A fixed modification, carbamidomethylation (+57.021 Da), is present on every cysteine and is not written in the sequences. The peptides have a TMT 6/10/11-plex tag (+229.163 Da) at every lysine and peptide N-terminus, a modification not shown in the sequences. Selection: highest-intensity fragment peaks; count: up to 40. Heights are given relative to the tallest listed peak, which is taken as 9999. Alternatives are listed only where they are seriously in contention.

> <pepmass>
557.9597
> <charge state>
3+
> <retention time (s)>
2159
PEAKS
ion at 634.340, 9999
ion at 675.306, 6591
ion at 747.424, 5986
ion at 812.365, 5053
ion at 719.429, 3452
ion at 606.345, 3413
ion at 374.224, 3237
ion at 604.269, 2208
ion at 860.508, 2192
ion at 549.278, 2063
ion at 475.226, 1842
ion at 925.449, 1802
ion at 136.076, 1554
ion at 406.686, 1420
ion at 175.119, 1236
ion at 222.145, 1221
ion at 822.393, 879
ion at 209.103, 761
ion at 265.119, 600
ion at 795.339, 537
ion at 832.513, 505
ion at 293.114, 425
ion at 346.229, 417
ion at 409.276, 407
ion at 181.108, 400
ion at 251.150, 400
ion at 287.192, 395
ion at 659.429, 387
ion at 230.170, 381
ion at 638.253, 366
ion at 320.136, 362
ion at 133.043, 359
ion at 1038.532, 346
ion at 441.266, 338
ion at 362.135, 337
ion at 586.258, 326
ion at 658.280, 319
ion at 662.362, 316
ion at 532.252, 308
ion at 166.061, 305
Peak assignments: [(136.076, "Y immonium"), (175.119, "y1"), (181.108, "int. HA-CO"), (209.103, "int. HA"), (230.170, "whole tag"), (251.150, "int. IH"), (287.192, "b1"), (346.229, "a2"), (374.224, "b2"), (406.686, "y7++"), (475.226, "y4"), (586.258, "y5-H2O"), (604.269, "y5"), (606.345, "a4"), (634.340, "b4"), (658.280, "y6-NH3"), (675.306, "y6"), (719.429, "a5"), (747.424, "b5"), (795.339, "y7-NH3"), (812.365, "y7"), (832.513, "a6"), (860.508, "b6"), (925.449, "y8"), (1038.532, "y9")]
Shortlist:
1. GSPYIIHAEGNER, 99%
Modified residues: only the fixed ones
Precursor error: -0.4 ppm
Intensity explained: 86%
Bond coverage: 9 of 12
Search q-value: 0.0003
Protein match: Malonate--CoA ligase ACSF3, mitochondrial (Acsf3, Q3URE1)
Protein positions: 396-408
Taxon: Mus musculus
Observed mass: 1670.857 Da

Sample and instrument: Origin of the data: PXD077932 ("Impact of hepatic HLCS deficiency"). Sample species: Mus musculus. The sample: run type: fraction series; material: liver; genotype: Hlcs floxed; time: 24 h fasted; tmt mix: eGFP-injected control and iCre-injected Hlcs liver knockout; fraction: 18. The peptides result from digestion with trypsin. Fragment spectra were generated by HCD and measured on Orbitrap Fusion Lumos.